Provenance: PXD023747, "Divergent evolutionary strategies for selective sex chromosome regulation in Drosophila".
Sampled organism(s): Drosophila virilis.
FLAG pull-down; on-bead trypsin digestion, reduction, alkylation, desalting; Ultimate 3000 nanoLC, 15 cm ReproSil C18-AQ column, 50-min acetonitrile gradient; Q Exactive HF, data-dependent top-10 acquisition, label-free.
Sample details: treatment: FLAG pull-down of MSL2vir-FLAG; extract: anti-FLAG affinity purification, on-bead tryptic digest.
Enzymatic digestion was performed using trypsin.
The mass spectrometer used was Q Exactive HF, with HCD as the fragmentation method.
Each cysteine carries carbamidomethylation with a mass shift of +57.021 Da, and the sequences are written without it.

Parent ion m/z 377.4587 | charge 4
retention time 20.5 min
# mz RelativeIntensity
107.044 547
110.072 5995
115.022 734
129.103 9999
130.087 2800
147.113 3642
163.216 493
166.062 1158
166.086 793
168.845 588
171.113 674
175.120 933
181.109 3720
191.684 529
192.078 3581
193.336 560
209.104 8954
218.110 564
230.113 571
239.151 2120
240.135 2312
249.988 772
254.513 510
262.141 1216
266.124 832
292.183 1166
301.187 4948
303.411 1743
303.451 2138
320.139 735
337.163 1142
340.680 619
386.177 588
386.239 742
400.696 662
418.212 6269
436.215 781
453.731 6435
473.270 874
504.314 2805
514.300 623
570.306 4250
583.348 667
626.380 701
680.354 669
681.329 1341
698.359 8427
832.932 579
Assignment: AHQAIRNDPTQKK [highly likely, 90%]
Chemical formula: C63H107N23O20 | Calculated monoisotopic mass: 1505.8063 Da | Precursor mass error: -0.4 ppm | Explained intensity: 53% | From protein: Large ribosomal subunit protein uL18 (Dvir\GJ15046, A0A0Q9WH39) | Organism: Drosophila virilis | Order not fixed by the main ion series: A1-H2, A4-D8, T10-K12
Ions assigned: 110.072 [immonium H], 129.103 [y1-H2O], 130.087 [y1-NH3], 147.113 [y1], 181.109 [a2], 209.104 [b2], 230.113 [internal-TQ], 266.124 [internal-HQ], 292.183 [y5-H2O++], 301.187 [y5++], 320.139 [b3-NH3], 337.163 [b3], 386.177 [internal-RND], 386.239 [y3-NH3], 453.731 [b8++], 504.314 [y4]